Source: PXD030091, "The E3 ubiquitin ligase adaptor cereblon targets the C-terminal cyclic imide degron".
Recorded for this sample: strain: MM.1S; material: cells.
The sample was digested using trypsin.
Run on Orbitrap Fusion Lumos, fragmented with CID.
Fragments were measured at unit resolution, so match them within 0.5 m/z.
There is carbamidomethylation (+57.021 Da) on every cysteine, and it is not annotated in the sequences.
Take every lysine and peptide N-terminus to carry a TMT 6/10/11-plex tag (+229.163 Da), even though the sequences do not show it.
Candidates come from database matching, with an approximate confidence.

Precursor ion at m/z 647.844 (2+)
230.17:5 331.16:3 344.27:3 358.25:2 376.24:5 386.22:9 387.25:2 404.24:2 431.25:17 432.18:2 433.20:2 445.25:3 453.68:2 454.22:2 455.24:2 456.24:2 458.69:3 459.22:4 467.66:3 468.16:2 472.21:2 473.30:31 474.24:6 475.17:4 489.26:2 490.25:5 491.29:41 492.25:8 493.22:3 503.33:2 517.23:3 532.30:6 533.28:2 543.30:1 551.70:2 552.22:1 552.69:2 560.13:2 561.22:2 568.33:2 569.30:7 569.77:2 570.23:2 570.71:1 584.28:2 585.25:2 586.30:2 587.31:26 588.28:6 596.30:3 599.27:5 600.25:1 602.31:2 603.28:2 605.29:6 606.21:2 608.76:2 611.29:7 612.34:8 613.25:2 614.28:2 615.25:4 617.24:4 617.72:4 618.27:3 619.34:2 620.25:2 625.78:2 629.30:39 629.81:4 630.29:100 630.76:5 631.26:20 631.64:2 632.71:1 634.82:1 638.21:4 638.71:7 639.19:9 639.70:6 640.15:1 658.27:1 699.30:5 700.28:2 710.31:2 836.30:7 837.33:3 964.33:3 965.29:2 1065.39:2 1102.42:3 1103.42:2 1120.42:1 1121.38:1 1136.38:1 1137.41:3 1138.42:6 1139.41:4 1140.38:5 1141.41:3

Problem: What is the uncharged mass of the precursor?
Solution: 1293.673 Da, from (m/z − 1.00728) × 2.

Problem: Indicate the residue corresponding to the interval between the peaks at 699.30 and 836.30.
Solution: The distance between the peaks is 137.00, which fits the residue mass of histidine (H), 137.06.

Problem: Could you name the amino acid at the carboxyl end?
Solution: R, arginine.

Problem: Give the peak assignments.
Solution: 699.30 -> y7 | 836.30 -> y8 | 964.33 -> y9 | 331.16 -> b1 | 459.22 -> b2 | 596.30 -> b3 | 344.27 -> y3-NH3 | 431.25 -> a2 | 639.19 -> parent-H2O 2+ | 700.28 -> y7 iso1 | 837.33 -> y8 iso1 | 965.29 -> y9 iso1

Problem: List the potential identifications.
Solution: TQHGGSHVSR
Reliability: secure, 98%
Alternatives: nothing close

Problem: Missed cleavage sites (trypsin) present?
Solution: Missed cleavages: none.

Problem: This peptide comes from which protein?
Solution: Small ribosomal subunit protein mS23 (MRPS23, Q9Y3D9, Homo sapiens), residues 140 to 149.

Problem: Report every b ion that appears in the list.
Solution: b1, b2 and b3.

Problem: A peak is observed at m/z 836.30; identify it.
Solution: At m/z 836.30: y8, corresponding to the last 8 residues (HGGSHVSR), charge 1+.